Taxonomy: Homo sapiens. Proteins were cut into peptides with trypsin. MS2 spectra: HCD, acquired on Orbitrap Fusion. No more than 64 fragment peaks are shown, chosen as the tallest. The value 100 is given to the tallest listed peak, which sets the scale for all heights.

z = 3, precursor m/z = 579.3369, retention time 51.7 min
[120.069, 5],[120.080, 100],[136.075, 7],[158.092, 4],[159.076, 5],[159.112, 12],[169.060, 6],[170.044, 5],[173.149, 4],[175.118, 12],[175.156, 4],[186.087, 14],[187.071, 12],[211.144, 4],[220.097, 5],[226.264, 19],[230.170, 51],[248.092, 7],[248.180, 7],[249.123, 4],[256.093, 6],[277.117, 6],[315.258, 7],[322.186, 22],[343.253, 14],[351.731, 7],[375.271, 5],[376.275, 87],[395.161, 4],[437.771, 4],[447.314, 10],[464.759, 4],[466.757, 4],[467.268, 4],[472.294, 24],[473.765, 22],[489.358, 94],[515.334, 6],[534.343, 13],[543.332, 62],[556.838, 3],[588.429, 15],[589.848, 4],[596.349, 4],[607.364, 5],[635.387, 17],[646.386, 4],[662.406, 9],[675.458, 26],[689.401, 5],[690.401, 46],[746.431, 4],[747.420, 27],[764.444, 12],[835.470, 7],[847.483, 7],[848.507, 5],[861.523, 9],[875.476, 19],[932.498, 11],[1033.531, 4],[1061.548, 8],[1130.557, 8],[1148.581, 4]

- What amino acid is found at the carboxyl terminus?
  K (lysine).

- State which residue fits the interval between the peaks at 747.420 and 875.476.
  Subtraction gives 128.056, which matches the residue mass of glutamine (Q) (128.059).

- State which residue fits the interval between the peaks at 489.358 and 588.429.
  The interval measures 99.071 and matches valine (V), residue mass 99.068.

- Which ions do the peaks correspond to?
  120.080 -> Imm-F, 158.092 -> GQ-CO internal, 159.076 -> GE-CO internal, 169.060 -> GE-H2O internal, 186.087 -> GQ internal, 187.071 -> GE internal, 230.170 -> tag ion, 315.258 -> a1, 343.253 -> b1, 376.275 -> y1, 472.294 -> b2, 489.358 -> y2, 515.334 -> a3, 543.332 -> b3, 588.429 -> y3, 662.406 -> a4, 675.458 -> y4, 690.401 -> b4, 747.420 -> b5, 847.483 -> a6, 861.523 -> y6, 875.476 -> b6, 932.498 -> b7, 1061.548 -> b8, 1130.557 -> b9-H2O, 1148.581 -> b9

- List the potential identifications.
  [TMT6plex]-LEAFGQGESVLK[TMT6plex] - 99%